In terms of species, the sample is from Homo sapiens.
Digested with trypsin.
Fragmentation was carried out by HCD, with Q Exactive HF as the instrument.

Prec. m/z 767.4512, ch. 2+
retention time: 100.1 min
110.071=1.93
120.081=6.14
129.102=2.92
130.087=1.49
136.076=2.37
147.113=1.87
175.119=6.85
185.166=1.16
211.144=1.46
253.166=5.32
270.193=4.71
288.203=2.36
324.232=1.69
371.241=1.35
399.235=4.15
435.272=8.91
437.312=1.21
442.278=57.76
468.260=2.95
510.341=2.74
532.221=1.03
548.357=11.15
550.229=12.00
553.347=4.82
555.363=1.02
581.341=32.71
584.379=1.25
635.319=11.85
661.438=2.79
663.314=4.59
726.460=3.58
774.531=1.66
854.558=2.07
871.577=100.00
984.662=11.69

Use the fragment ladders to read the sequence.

Precursor at m/z 767.4512 and 2+, hence neutral mass 1532.888 Da.

Here is the y series, read from the C-terminus and starting from water plus a proton (19.018):
y1 175.119: +156.101 = R
y2 288.203: +113.084 = L/I
y3 435.272: +147.069 = F
y4 548.357: +113.085 = L/I
y5 661.438: +113.081 = L/I
y6 774.531: +113.093 = L/I
y7 871.577: +97.046 = P
y8 984.662: +113.085 = L/I
From the final y ion to the whole peptide (MH+): 549.23 = a stretch of undetermined residues

b ions in order from the N-terminus, measured from a proton (1.007):
b2 270.193: +269.186 = a gap that fits L/I + R (order open)
b3 399.235: +129.042 = E
b4 550.229: +150.994 = C(+47.98)
b5 663.314: +113.085 = L/I

The steps fix [269.186 Da]EC(triox)LPLLLFLR, where a mass stands for residues that they leave open. L stands for leucine or isoleucine, which have the same mass.

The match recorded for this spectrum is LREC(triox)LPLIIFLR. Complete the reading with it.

269.186: LR, 269.185 by calculation
Whole peptide: calculated 1532.875 Da, measured 1532.888.

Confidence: 0.90
Fragment ions:
175.119  y1
288.203  y2
435.272  y3
548.357  y4
661.438  y5
774.531  y6
871.577  y7
984.662  y8
270.193  b2
399.235  b3
550.229  b4
663.314  b5
854.558  y7-NH3
253.166  b2-NH3
532.221  b4-H2O
371.241  a3
635.319  a5
211.144  LP internal
437.312  LPLI internal
584.379  PLIIF internal
120.081  Imm-F